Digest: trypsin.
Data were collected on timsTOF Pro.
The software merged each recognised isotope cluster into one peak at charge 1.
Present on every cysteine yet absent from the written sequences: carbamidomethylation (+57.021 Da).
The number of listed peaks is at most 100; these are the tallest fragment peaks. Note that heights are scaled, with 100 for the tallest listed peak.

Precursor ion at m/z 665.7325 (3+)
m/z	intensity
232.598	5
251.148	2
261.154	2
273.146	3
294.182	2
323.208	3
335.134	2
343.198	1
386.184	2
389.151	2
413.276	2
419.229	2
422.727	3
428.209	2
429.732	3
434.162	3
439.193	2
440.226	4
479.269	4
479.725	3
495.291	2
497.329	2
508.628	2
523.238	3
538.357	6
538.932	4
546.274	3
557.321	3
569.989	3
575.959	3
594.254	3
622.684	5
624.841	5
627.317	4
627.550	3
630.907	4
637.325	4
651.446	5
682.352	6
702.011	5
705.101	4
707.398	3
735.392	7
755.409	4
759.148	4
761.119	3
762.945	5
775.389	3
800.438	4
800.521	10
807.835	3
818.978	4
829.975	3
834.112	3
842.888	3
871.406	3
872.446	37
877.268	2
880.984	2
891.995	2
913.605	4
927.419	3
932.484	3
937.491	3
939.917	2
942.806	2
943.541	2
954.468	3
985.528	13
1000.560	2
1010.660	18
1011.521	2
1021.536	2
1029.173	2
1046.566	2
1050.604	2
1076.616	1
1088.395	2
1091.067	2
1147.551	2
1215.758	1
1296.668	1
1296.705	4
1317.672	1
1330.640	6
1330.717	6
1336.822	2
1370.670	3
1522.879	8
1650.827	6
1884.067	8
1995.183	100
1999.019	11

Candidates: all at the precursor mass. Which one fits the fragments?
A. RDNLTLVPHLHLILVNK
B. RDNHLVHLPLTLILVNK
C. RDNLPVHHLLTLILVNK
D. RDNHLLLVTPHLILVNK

(B)

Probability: 99%
Annotated peaks:
y2 261.154
y3-17 343.198
b3 386.184
b7-17(2+) 428.209
y9-17(2+) 497.329
b4 523.238
internal PLTLI 538.357
y11(2+) 630.907
internal PLTLIL 651.446
b6 735.392
y7 800.521
b7 872.446
y8 913.605
b8 985.528
y9 1010.660
b11 1296.705
b13 1522.879
precursor 1995.183